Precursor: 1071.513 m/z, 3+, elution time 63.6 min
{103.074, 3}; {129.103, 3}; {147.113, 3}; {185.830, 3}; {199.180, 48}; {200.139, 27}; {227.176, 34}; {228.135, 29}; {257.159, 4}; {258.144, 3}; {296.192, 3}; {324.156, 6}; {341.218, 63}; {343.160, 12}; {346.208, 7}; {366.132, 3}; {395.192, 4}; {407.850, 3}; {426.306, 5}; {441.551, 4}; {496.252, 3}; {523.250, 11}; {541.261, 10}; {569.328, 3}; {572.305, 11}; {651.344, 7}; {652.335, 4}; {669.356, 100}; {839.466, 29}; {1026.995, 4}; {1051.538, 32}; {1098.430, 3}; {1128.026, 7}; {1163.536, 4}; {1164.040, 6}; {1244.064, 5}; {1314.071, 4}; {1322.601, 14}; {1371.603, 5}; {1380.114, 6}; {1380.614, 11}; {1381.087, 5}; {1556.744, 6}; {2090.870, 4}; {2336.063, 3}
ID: LLNLDGTC[Carbamidomethyl]ADSYSFVFSRDPN[Deamidated]GLPPEAQK
Certainty: 0.98
PTMs: carbamidomethylation on C8 and deamidation on N21
Formula: C141H214N36O48S
Calculated monoisotopic mass: 3211.5132 Da
Bonds covered: 12 of 28
Protein's organism: Homo sapiens
Neutral mass: 3211.517 Da
Fragment ions: [(147.113, "y1"), (346.208, "y3"), (572.305, "y5"), (669.356, "y6"), (839.466, "y8"), (1051.538, "y10"), (1026.995, "y18 2+"), (1128.026, "y20 2+"), (1322.601, "y24 2+"), (1380.114, "y25 2+"), (227.176, "b2"), (341.218, "b3"), (569.328, "b5"), (129.103, "y1-H2O"), (257.159, "y2-H2O"), (258.144, "y2-NH3"), (651.344, "y6-H2O"), (652.335, "y6-NH3"), (1371.603, "y25-NH3 2+"), (199.180, "a2"), (200.139, "internal LN-CO"), (228.135, "internal LN"), (324.156, "internal PPE"), (343.160, "internal NLD"), (366.132, "internal DSY"), (395.192, "internal PPEA"), (523.250, "internal PPEAQ"), (1380.614, "y25 2+ isotope")]

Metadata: In terms of species, the sample is from Homo sapiens. Sample conditions: run type: fraction series; material: kidney cortex biopsy, pooled; fraction: gel slice 21. Protease used: trypsin. Mass spectrometer: Q Exactive HF.